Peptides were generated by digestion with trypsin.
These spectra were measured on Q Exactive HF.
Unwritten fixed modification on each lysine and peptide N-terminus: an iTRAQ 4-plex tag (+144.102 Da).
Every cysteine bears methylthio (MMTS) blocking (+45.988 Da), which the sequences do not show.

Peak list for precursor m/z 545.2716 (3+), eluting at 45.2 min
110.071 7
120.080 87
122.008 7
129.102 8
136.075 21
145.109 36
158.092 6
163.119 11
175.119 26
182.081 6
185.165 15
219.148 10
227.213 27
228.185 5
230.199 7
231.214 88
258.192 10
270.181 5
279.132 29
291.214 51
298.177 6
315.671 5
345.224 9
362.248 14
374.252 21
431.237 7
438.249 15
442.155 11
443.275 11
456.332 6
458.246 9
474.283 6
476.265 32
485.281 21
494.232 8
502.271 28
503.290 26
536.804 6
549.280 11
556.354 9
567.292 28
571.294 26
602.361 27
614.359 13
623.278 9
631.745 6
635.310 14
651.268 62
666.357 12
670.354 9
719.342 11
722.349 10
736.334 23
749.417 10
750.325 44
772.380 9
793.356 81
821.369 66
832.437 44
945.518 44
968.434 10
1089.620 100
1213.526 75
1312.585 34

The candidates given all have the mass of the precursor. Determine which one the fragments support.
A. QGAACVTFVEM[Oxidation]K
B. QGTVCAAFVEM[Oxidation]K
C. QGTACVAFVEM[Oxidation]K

QGTACVAFVEM[Oxidation]K, option C. A count of matched b and y ions gives 6 for A, 8 for B and 10 for C.

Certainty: almost certain, 99%
Identified fragments:
291.21	y1 +K
438.25	y2 +M[Oxidation]
567.29	y3 +E
666.36	y4 +V
431.24	b3 +QGT
502.27	b4 +A
651.27	b5 +C
750.33	b6 +V
821.37	b7 +A
968.43	b8 +F
374.25	y2-CH4SO
503.29	y3-CH4SO
549.28	y3-H2O
602.36	y4-CH4SO
120.08	immonium F
145.11	intact tag